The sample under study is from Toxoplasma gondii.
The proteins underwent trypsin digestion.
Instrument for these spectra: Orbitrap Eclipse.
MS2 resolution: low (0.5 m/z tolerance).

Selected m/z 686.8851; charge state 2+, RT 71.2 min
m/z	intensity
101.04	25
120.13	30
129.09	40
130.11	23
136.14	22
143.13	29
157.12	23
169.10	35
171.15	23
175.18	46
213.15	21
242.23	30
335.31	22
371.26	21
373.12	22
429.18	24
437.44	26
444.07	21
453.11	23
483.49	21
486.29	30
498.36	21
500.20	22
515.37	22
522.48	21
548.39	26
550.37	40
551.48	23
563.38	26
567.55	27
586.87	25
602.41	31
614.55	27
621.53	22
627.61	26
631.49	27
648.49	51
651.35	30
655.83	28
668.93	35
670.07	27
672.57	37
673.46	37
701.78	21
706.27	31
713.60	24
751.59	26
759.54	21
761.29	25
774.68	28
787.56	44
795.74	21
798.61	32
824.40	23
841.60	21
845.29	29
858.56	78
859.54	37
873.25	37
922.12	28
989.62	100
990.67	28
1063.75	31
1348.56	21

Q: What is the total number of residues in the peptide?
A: 13 residues in total.

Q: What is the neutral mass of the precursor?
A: 1371.756 Da, the result of (m/z minus 1.00728) times 2.

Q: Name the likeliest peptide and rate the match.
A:
#1 AALQMADSVVVLR (prob. 0.99)

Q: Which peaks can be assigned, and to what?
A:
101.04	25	unassigned
120.13	30	unassigned
129.09	40	unassigned
130.11	23	unassigned
136.14	22	unassigned
143.13	29	b2
157.12	23	y1-H2O
169.10	35	unassigned
171.15	23	unassigned
175.18	46	y1
213.15	21	unassigned
242.23	30	unassigned
335.31	22	unassigned
371.26	21	unassigned
373.12	22	unassigned
429.18	24	unassigned
437.44	26	unassigned
444.07	21	unassigned
453.11	23	unassigned
483.49	21	unassigned
486.29	30	y4
498.36	21	b5-NH3
500.20	22	unassigned
515.37	22	b5
522.48	21	unassigned
548.39	26	unassigned
550.37	40	unassigned
551.48	23	unassigned
563.38	26	unassigned
567.55	27	y5-H2O
586.87	25	unassigned
602.41	31	unassigned
614.55	27	unassigned
621.53	22	unassigned
627.61	26	unassigned
631.49	27	unassigned
648.49	51	unassigned
651.35	30	y12++
655.83	28	unassigned
668.93	35	unassigned
670.07	27	unassigned
672.57	37	y6
673.46	37	unassigned
701.78	21	unassigned
706.27	31	unassigned
713.60	24	unassigned
751.59	26	unassigned
759.54	21	unassigned
761.29	25	unassigned
774.68	28	unassigned
787.56	44	y7
795.74	21	unassigned
798.61	32	unassigned
824.40	23	unassigned
841.60	21	y8-NH3
845.29	29	unassigned
858.56	78	y8
859.54	37	y8 13C
873.25	37	unassigned
922.12	28	unassigned
989.62	100	y9
990.67	28	y9 13C
1063.75	31	unassigned
1348.56	21	unassigned

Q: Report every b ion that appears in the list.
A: b2 and b5.

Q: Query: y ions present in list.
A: y1, y4, y6, y7, y8, y9 and y12.

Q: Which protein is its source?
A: ABC transporter transmembrane region domain-containing protein (TGME49_209190, A0A125YYJ9), residues 742 to 754.